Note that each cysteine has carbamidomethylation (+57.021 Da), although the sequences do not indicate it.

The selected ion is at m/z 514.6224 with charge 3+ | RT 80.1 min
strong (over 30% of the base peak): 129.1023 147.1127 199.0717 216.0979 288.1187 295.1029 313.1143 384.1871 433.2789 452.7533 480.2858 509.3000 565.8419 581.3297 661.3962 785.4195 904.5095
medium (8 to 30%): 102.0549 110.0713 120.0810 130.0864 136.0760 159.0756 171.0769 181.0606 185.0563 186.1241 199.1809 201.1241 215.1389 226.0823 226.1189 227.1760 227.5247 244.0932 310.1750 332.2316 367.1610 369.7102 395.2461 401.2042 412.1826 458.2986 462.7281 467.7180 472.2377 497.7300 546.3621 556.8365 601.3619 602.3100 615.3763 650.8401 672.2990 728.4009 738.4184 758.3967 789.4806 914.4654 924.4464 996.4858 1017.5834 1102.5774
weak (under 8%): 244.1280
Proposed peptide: (-17.03)-QSNVLLDKDITGKK 0.99
Modifications: cyclisation to pyroglutamate on the N-terminus; Error: -0.5 ppm; Backbone bonds with an ion: 11 of 13; Precursor neutral mass: 1540.845 Da
Identified fragments:
y10^2 565.8419
y1-18 129.1023
y9^2 509.3000
y1 147.1127
b3 313.1143
a4 384.1871
y8 904.5095
y6 661.3962
b2 199.0717
y4 433.2789
y8^2 452.7533
b3-18 295.1029
internal-IT 215.1389
b4 412.1826
y1-17 130.0864
internal-LL-28 199.1809
internal-GK 186.1241
y7 789.4806
y7^2 395.2461
a2 171.0769
y5 546.3621
y11^2 615.3763
y10-18^2 556.8365
internal-LDKD 472.2377
internal-TG 159.0756
y3 332.2316
b2-18 181.0606
b9 996.4858
y9 1017.5834
internal-LL 227.1760
internal-DK 244.1280
Likely interfering peptide: NEGFTGLYK [z=2] - b2 244.0932, y2 310.1750, y5 581.3297, y6 728.4009, y7 785.4195, y8 914.4654

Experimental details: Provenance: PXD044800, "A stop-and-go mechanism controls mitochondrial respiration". Organism: Saccharomyces cerevisiae. Sample conditions: material: mitochondria. The peptides come from proteins digested with trypsin. Spectra were acquired on Orbitrap Exploris 480.